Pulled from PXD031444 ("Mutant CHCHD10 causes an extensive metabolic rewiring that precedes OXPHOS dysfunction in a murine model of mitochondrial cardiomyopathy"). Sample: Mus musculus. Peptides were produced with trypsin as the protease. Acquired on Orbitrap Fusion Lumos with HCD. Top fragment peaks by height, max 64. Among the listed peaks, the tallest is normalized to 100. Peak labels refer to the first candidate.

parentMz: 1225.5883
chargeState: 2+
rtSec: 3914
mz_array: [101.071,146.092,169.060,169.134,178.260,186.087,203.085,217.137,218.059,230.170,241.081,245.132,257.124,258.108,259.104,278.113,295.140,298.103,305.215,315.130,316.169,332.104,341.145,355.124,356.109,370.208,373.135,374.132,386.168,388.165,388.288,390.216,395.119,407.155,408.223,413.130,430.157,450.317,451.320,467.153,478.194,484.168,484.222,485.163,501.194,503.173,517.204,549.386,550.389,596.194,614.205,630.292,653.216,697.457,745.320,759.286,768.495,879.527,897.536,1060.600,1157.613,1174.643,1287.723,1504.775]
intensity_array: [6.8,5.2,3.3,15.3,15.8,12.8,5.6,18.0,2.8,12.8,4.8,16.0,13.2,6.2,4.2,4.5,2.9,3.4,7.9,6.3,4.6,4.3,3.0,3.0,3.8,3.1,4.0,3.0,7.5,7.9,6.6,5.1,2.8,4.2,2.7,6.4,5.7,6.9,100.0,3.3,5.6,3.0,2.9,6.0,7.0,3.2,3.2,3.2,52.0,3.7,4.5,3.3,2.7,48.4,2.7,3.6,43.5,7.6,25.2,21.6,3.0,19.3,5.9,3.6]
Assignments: 101.071 -> imm. Q, 186.087 -> int(GQ), 203.085 -> int(MA), 217.137 -> a2, 218.059 -> int(GC[Carbamidomethyl]), 245.132 -> b2, 257.124 -> int(AGQ), 258.108 -> int(QE), 259.104 -> int(SNG), 278.113 -> int(NY), 305.215 -> cleaved tag, 315.130 -> int(GQE), 316.169 -> b3, 332.104 -> int(NGC[Carbamidomethyl]), 355.124 -> int(QED-H2O), 373.135 -> int(QED), 374.132 -> int(DSNG), 386.168 -> int(AGQE), 388.165 -> int(C[Carbamidomethyl]IN), 407.155 -> int(NYE), 430.157 -> int(GQED), 451.320 -> y1, 478.194 -> int(NYEA), 484.222 -> b5-NH3, 550.389 -> y2, 630.292 -> b6, 697.457 -> y3, 745.320 -> b7, 768.495 -> y4, 879.527 -> y5-H2O, 897.536 -> y5, 1060.600 -> y6, 1157.613 -> y7-NH3, 1174.643 -> y7, 1287.723 -> y8, 1504.775 -> y10
ID: LMAGQEDSNGC[Carbamidomethyl]INYEAFVK[TMTpro]
Posterior probability: 99%
Could also be: -
Elemental formula: C99[13C]7H165N25[15N]2O35S2; Precursor mass error: +1.7 ppm; Share of listed intensity explained: 77%; Source protein: Myosin light chain 3 (Myl3, P09542); Species: Mus musculus; Observed mass: 2449.162 Da